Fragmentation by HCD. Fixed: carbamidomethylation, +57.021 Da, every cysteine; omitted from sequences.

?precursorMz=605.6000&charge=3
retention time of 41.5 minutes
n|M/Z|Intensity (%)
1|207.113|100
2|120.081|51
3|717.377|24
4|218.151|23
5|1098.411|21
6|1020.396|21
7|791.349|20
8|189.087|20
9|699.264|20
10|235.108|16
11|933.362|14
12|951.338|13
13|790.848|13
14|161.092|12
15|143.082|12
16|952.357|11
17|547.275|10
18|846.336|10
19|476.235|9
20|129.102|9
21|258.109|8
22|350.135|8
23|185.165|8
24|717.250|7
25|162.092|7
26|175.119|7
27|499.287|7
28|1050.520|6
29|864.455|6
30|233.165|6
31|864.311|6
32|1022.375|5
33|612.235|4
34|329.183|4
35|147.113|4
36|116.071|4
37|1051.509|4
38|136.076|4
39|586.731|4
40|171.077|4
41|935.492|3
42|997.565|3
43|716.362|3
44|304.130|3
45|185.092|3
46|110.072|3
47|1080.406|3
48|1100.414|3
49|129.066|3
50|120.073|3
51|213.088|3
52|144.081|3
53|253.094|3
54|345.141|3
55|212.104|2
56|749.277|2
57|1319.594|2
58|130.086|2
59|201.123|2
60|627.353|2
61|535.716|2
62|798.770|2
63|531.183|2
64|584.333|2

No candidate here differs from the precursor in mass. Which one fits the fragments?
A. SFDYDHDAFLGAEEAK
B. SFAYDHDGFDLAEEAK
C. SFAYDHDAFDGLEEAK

Option A.

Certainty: very high
Fragment annotation: 147.113 [y1], 218.151 [y2], 476.235 [y4], 547.275 [y5], 717.377 [y7], 864.455 [y8], 935.492 [y9], 1050.520 [y10], 790.848 [y14^2], 235.108 [b2], 350.135 [b3], 951.338 [b8], 1098.411 [b9], 129.102 [y1-18], 130.086 [y1-17], 201.123 [y2-17], 329.183 [y3-18], 1080.406 [b9-18], 207.113 [a2], 129.066 [int(GA)], 253.094 [int(DH)], 258.109 [int(GAE)], 531.183 [int(DYDH)], 110.072 [imm. H], 120.081 [imm. F], 136.076 [imm. Y], 791.349 [y14^2 M+1]